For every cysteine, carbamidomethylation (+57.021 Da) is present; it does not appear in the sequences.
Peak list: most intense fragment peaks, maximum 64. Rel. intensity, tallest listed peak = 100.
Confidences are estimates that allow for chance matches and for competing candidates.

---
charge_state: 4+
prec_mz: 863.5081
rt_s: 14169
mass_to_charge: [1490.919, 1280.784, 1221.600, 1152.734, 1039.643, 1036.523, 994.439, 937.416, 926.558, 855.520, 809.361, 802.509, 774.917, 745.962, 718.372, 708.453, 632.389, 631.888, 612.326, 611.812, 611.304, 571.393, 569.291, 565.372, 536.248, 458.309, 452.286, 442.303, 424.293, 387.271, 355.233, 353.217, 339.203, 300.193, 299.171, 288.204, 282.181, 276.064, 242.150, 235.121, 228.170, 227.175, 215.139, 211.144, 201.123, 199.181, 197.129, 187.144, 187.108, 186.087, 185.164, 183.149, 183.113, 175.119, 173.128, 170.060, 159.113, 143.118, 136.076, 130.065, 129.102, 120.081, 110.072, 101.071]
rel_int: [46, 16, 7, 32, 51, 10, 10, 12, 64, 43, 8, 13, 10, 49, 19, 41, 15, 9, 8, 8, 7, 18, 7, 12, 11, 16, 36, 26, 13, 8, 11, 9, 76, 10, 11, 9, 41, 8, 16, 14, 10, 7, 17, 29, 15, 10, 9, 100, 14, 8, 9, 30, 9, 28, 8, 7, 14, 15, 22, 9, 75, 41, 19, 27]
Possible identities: {"TIKVPHSVDCLQGILSVIPLQLLAFHLAVLR": "confident"}
Theoretical neutral mass: 3449.9949 Da | Precursor mass error: +2.4 ppm | Bond coverage: 18 of 30 | Organism: Homo sapiens
Fragment matches:
175.119: y1+
288.204: y2+
387.271: y3+
458.309: y4+
571.393: y5+
708.453: y6+
855.520: y7+
926.558: y8+
1039.643: y9+
1152.734: y10+
1280.784: y11+
1490.919: y13+
745.962: y13++
802.509: y14++
215.139: b2+
442.303: b4+
569.291: b10++
718.372: b13++
774.917: b14++
632.389: y11-NH3++
197.129: b2-H2O+
424.293: b4-H2O+
187.144: a2+
159.113: internal-SV-CO
173.128: internal-LS-CO
183.113: internal-LS-H2O
183.149: internal-IP-CO
186.087: internal-QG
187.108: internal-SV
199.181: internal-IL-CO
201.123: internal-LS
211.144: internal-IP
227.175: internal-IL
228.170: internal-KV
235.121: internal-PH
242.150: internal-LQ
276.064: internal-DC
282.181: internal-LSV-H2O
299.171: internal-LQG
300.193: internal-LSV
339.203: internal-PLQ
355.233: internal-LQL
452.286: internal-IPLQ
536.248: internal-PHSVD
565.372: internal-PLQLL
101.071: imm. Q
110.072: imm. H
120.081: imm. F

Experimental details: Sample source (organism): Homo sapiens. Conditions of this sample: material: primary fibroblasts; treatment: interleukin 1-beta; extract: cytoplasmic fraction; method: Q Exactive, data-dependent, label-free. enzyme=trypsin. These are HCD spectra.